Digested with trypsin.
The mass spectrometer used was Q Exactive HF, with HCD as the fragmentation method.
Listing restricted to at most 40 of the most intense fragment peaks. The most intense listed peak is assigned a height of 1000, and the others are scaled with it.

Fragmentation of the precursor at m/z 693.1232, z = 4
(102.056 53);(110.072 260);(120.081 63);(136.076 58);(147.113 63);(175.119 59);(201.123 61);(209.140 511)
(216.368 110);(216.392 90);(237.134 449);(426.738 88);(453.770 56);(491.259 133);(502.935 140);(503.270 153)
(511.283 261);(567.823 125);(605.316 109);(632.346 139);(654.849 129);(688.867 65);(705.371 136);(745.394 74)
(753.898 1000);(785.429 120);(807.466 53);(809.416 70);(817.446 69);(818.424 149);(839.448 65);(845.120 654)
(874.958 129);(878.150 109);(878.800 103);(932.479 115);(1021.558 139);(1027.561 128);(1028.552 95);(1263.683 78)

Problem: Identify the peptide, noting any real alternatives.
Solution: HVPRAVFVDLEPTVIDEVRTGTYR (secure)

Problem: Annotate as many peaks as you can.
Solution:
| m/z | ion |
|---|---|
| 102.056 | imm. E |
| 110.072 | imm. H |
| 120.081 | imm. F |
| 136.076 | imm. Y |
| 175.119 | y1 |
| 201.123 | int(TV) |
| 209.140 | a2 |
| 237.134 | b2 |
| 426.738 | y7 2+ |
| 453.770 | b8 2+ |
| 491.259 | y8 2+ |
| 502.935 | y13 3+ |
| 503.270 | y13 3+ isotope |
| 511.283 | b9 2+ |
| 567.823 | b10 2+ |
| 605.316 | y10 2+ |
| 632.346 | b11 2+ |
| 654.849 | y11 2+ |
| 688.867 | parent-NH3 4+ |
| 705.371 | y12 2+ |
| 753.898 | y13 2+ |
| 807.466 | b7 |
| 809.416 | y14-H2O 2+ |
| 818.424 | y14 2+ |
| 845.120 | y22 3+ |
| 874.958 | y15 2+ |
| 932.479 | y16 2+ |
| 1021.558 | b9 |
| 1263.683 | b11 |

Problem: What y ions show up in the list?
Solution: y1, y7, y8, y10, y11, y12, y13, y14, y15, y16 and y22.

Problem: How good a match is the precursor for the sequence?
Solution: The theoretical value, m/z 693.1225, yields a relative error of +1.0 ppm.

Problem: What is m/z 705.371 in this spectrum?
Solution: m/z 705.371 is identified as y12 2+, representing the last 12 residues (TVIDEVRTGTYR), charge 2+.

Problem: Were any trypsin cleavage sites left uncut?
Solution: The count is 2, after R4 and R19.